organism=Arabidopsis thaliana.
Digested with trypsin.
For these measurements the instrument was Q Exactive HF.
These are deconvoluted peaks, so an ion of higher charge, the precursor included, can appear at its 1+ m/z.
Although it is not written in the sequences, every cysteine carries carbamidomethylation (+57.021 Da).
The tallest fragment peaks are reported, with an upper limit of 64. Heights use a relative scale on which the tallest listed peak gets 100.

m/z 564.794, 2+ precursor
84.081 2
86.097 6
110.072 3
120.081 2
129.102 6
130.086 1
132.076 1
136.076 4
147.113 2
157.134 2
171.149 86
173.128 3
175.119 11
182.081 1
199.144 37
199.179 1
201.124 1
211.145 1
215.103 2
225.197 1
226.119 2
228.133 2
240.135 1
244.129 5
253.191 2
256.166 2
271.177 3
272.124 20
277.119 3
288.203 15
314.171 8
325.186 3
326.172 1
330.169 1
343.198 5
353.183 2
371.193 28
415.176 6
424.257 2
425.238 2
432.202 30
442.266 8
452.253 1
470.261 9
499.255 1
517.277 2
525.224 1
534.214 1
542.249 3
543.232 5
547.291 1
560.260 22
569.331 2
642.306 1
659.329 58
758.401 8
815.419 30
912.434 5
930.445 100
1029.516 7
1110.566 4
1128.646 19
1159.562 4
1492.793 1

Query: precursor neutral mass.
Subtract 1.00728 from the m/z and multiply the result by 2: 1127.573 Da.

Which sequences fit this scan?
VVDGVVQPCR [0.99]

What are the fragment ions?
171.15 → a2
175.12 → y1
199.14 → b2
215.10 → internal VD
226.12 → internal QP
228.13 → internal VQ
256.17 → internal GVV
272.12 → internal VDG
314.17 → b3
325.19 → internal VQP
330.17 → y5²⁺
343.20 → a4
353.18 → b4-H2O
371.19 → b4
415.18 → y3-NH3
424.26 → internal VVQP
432.20 → y3
442.27 → a5
452.25 → b5-H2O
470.26 → b5
542.25 → y4-H2O
543.23 → y4-NH3
560.26 → y4
569.33 → b6
642.31 → y5-NH3
659.33 → y5
758.40 → y6
815.42 → y7
912.43 → y8-H2O
930.45 → y8
1029.52 → y9

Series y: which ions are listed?
y1, y3, y4, y5, y6, y7, y8 and y9.